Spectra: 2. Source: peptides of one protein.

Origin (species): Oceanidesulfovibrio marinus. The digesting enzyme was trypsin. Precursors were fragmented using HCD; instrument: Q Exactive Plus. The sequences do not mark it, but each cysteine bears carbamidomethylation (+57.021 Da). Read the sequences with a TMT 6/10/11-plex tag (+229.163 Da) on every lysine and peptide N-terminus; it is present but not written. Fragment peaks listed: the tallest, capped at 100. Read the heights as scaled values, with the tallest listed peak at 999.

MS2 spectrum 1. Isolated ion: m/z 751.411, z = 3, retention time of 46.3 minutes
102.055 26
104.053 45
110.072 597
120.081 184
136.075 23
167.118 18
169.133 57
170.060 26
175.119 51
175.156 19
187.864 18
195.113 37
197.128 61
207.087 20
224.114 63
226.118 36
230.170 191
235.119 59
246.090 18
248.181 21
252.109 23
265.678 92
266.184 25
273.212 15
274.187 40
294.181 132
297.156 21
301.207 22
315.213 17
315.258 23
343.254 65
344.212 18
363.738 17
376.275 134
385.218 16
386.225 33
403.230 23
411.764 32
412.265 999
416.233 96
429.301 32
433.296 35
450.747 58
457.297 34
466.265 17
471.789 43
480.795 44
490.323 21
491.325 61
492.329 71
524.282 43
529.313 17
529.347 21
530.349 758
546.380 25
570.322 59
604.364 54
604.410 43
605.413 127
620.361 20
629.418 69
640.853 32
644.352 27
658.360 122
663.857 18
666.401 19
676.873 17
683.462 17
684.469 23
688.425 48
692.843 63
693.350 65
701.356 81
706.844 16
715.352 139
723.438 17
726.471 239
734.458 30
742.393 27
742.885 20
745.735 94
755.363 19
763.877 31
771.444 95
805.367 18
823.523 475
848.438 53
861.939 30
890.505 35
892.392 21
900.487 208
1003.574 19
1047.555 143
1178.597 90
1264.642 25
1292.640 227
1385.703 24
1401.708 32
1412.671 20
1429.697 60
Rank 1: ADLEIEFMNHPPVPGK (99%)
Marked peaks:
  376.275 y1 +K
  433.296 y2 +G
  530.349 y3 +P
  265.678 y3(2+)
  629.418 y4 +V
  315.213 y4(2+)
  726.471 y5 +P
  363.738 y5(2+)
  823.523 y6 +P
  412.265 y6(2+)
  480.795 y7(2+) +H
  676.873 y10(2+) +FMN
  301.207 b1 +A
  416.233 b2 +D
  529.313 b3 +L
  658.360 b4 +E
  771.444 b5 +I
  900.487 b6 +E
  1047.555 b7 +F
  1178.597 b8 +M
  1292.640 b9 +N
  1429.697 b10 +H
  715.352 b10(2+)
  763.877 b11(2+) +P
  861.939 b13(2+) +PV
  1412.671 b10-17
  706.844 b10-17(2+)
  755.363 b11-17(2+)
  273.212 a1
  1264.642 a9
  1401.708 a10
  745.735 precursor-17(3+)
  167.118 PP-28 internal
  169.133 PV-28 internal
  195.113 PP internal
  197.128 PV internal
  224.114 NH-28 internal
  235.119 HP internal
  246.090 MN internal
  252.109 NH internal
  294.181 PPV internal
  102.055 immonium E
  104.053 immonium M
  110.072 immonium H
  120.081 immonium F
  230.170 intact tag

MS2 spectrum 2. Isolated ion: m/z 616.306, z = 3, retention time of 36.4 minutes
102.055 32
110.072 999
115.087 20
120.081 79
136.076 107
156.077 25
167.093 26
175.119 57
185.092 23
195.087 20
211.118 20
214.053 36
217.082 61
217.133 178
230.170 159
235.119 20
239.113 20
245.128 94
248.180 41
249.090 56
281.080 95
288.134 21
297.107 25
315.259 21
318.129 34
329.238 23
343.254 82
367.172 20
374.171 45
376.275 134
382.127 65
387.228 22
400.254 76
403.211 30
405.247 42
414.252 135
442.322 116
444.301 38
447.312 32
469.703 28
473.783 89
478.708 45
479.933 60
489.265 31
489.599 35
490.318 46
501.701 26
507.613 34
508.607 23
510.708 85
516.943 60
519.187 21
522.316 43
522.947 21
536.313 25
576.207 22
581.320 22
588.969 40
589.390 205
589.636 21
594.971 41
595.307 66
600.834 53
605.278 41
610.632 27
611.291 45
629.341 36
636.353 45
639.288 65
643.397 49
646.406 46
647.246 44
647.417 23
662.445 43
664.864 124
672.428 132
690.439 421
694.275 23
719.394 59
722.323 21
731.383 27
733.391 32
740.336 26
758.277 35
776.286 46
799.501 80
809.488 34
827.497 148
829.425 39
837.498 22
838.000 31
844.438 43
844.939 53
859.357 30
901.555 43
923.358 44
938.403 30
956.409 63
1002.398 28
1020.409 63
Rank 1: LVFTHPFEAGHTM[Oxidation]D (99%)
Marked peaks:
  281.080 y2 +M[Oxidation]D
  382.127 y3 +T
  519.187 y4 +H
  576.207 y5 +G
  647.246 y6 +A
  776.286 y7 +E
  923.358 y8 +F
  1020.409 y9 +P
  510.708 y9(2+)
  343.254 b1 +L
  442.322 b2 +V
  589.390 b3 +F
  690.439 b4 +T
  827.497 b5 +H
  414.252 b5(2+)
  536.313 b7(2+) +PF
  600.834 b8(2+) +E
  636.353 b9(2+) +A
  664.864 b10(2+) +G
  733.391 b11(2+) +H
  217.082 y2-64
  318.129 y3-64
  758.277 y7-18
  859.357 y8-64
  956.409 y9-64
  1002.398 y9-18
  478.708 y9-64(2+)
  501.701 y9-18(2+)
  672.428 b4-18
  809.488 b5-18
  405.247 b5-18(2+)
  315.259 a1
  662.445 a4
  799.501 a5
  594.971 precursor-64(3+)
  610.632 precursor-17(3+)
  167.093 GH-28 internal
  195.087 GH internal
  211.118 TH-28 internal
  217.133 PF-28 internal
  235.119 HP internal
  239.113 TH internal
  245.128 PF internal
  249.090 TM[Oxidation] internal
  367.172 AGHT internal
  374.171 PFE internal
  639.288 PFEAGH internal
  102.055 immonium E
  110.072 immonium H
  120.081 immonium F
  230.170 intact tag
  595.307 precursor-64(3+)+i

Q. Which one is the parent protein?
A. DUF4198 domain-containing protein (DQK91_18590, A0A6P1ZCS2).

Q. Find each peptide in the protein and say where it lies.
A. LVFTHPFEAGHTMD (42-55), ADLEIEFMNHPPVPGK (187-202).

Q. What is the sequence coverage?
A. 11% (30 of 273 residues).